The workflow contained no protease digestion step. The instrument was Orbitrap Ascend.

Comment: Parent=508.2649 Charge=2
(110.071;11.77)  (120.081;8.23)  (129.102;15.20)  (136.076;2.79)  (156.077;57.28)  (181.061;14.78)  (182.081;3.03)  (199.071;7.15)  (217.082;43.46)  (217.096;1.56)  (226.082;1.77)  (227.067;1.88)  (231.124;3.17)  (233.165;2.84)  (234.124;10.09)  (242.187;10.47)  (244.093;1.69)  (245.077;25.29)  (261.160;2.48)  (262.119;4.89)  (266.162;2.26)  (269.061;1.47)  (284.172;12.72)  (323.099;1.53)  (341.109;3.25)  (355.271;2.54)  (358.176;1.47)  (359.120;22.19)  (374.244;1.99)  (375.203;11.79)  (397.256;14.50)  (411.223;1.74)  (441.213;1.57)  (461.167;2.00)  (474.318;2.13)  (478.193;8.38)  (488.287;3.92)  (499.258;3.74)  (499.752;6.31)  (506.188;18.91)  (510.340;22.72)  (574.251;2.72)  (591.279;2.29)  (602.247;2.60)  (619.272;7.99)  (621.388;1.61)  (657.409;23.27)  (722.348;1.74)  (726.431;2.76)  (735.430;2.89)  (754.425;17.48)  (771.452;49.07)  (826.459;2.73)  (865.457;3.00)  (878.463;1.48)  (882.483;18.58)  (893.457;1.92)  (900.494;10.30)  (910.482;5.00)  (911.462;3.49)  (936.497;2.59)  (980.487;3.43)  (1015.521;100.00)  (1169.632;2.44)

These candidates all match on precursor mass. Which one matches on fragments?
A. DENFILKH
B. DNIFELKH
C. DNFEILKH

The peptide is DENFILKH (A).

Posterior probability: 99%
Annotation:
1015.521  parent
156.077  y1
771.452  y6
217.082  a2
245.077  b2
657.409  y5
510.340  y4
359.120  b3
506.188  b4
882.483  y7-H2O
754.425  y6-NH3
397.256  y3
284.172  y2
375.203  internal NFI
110.071  H immonium
242.187  internal LK
900.494  y7
234.124  internal NF-CO
478.193  a4
120.081  F immonium
619.272  b5
499.752  parent-NH3^2
262.119  internal NF
488.287  internal NFIL
499.258  parent-H2O^2
341.109  b3-H2O
233.165  internal FI-CO
602.247  b5-NH3
355.271  internal ILK
261.160  internal FI
591.279  a5
266.162  y2-H2O
374.244  internal FIL
227.067  b2-H2O
226.082  internal EN-H2O
244.093  internal EN